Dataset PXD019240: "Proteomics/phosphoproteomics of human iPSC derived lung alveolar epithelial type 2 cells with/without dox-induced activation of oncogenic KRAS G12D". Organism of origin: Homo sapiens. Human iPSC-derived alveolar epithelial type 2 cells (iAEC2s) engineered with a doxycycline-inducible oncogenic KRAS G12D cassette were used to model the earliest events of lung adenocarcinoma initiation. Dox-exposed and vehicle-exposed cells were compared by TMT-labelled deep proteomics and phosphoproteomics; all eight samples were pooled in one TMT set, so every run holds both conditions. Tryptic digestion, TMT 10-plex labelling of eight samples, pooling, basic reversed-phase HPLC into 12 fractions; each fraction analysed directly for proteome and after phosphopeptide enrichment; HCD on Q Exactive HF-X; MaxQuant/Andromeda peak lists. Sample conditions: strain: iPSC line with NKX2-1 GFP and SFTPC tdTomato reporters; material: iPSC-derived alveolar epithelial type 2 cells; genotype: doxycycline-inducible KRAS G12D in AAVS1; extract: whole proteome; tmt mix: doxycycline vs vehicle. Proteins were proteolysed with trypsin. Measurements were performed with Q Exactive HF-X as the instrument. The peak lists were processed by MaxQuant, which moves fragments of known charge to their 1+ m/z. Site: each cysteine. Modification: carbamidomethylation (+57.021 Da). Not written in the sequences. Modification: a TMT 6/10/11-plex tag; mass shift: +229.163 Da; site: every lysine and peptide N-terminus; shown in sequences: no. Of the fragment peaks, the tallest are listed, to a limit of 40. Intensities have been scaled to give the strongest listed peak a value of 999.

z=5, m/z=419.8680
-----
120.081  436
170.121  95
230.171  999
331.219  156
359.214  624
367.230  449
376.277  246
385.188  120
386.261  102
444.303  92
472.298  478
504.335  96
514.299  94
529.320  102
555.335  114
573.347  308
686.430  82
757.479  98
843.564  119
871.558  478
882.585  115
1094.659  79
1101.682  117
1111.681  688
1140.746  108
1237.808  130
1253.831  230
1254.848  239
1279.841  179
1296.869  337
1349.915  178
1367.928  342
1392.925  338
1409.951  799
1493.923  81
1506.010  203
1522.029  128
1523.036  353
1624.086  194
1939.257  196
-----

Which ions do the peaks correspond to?
230.171 = whole tag, 1111.681 = y8+, 871.558 = b3+, 367.230 = b1+, 120.081 = imm F, 376.277 = y1+, 843.564 = a3+, 757.479 = y5+, 514.299 = b2+, 1094.659 = y8-NH3+

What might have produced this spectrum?
HFKLPTRPGLNK
ID confidence: 0.99

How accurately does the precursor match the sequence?
The deviation from the calculated m/z of 419.8680 is +0.1 ppm.

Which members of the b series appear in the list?
b1, b2 and b3.

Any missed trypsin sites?
n = 1; after K3.

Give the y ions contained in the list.
y1, y5 and y8.